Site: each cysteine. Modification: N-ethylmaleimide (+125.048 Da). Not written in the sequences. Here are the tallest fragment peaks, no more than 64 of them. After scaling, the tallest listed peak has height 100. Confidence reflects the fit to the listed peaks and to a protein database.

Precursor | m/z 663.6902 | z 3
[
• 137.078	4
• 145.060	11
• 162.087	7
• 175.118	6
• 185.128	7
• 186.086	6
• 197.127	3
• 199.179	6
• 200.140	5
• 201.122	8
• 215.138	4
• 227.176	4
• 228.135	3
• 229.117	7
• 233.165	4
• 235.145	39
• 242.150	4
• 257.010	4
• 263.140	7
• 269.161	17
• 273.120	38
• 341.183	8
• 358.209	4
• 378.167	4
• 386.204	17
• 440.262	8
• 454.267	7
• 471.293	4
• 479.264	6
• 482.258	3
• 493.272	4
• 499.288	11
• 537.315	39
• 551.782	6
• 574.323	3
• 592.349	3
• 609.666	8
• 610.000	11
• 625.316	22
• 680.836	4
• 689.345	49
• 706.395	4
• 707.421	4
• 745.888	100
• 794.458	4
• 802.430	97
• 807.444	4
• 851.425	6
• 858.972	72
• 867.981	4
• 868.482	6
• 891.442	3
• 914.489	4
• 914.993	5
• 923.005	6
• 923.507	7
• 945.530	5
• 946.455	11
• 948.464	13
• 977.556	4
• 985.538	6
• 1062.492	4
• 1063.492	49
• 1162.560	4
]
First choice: SGQLLIQFRPSQWSWR
Confidence: 0.99
Mods: none
Theoretical neutral mass: 1988.0381 Da
Mass error: +5.4 ppm
Backbone bonds with an ion: 9 of 15
Protein: LD40707p (l(1)G0289, Q9W2V9)
Precursor neutral mass: 1988.049 Da
Order not shown by the fragments: S1-G2, P10-W15
Fragment ions:
[
• 137.078	4 = ?
• 145.060	11 = b2
• 162.087	7 = ?
• 175.118	6 = y1
• 185.128	7 = ?
• 186.086	6 = GQ internal
• 197.127	3 = ?
• 199.179	6 = LL-CO internal
• 200.140	5 = ?
• 201.122	8 = ?
• 215.138	4 = ?
• 227.176	4 = LL internal
• 228.135	3 = ?
• 229.117	7 = ?
• 233.165	4 = ?
• 235.145	39 = ?
• 242.150	4 = QL internal
• 257.010	4 = ?
• 263.140	7 = ?
• 269.161	17 = ?
• 273.120	38 = b3
• 341.183	8 = ?
• 358.209	4 = a4
• 378.167	4 = ?
• 386.204	17 = b4
• 440.262	8 = ?
• 454.267	7 = ?
• 471.293	4 = a5
• 479.264	6 = ?
• 482.258	3 = b5-NH3
• 493.272	4 = ?
• 499.288	11 = b5
• 537.315	39 = ?
• 551.782	6 = y8++
• 574.323	3 = ?
• 592.349	3 = ?
• 609.666	8 = ?
• 610.000	11 = ?
• 625.316	22 = y9++
• 680.836	4 = y10-NH3++
• 689.345	49 = y10++
• 706.395	4 = ?
• 707.421	4 = ?
• 745.888	100 = y11++
• 794.458	4 = ?
• 802.430	97 = y12++
• 807.444	4 = ?
• 851.425	6 = ?
• 858.972	72 = y13++
• 867.981	4 = ?
• 868.482	6 = ?
• 891.442	3 = ?
• 914.489	4 = y14-NH3++
• 914.993	5 = y14-NH3++ isotope
• 923.005	6 = y14++
• 923.507	7 = y14++ isotope
• 945.530	5 = ?
• 946.455	11 = y7
• 948.464	13 = ?
• 977.556	4 = ?
• 985.538	6 = ?
• 1062.492	4 = ?
• 1063.492	49 = ?
• 1162.560	4 = ?
]

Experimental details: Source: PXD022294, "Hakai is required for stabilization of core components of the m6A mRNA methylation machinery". The sample originates from Drosophila melanogaster. Conditions of this sample: strain: S2R+; material: cells; silac mix: Hakai knockdown (heavy) vs lacZ control knockdown (light), forward. Protease for the digest: trypsin. Which instrument and fragmentation? Q Exactive Plus and HCD.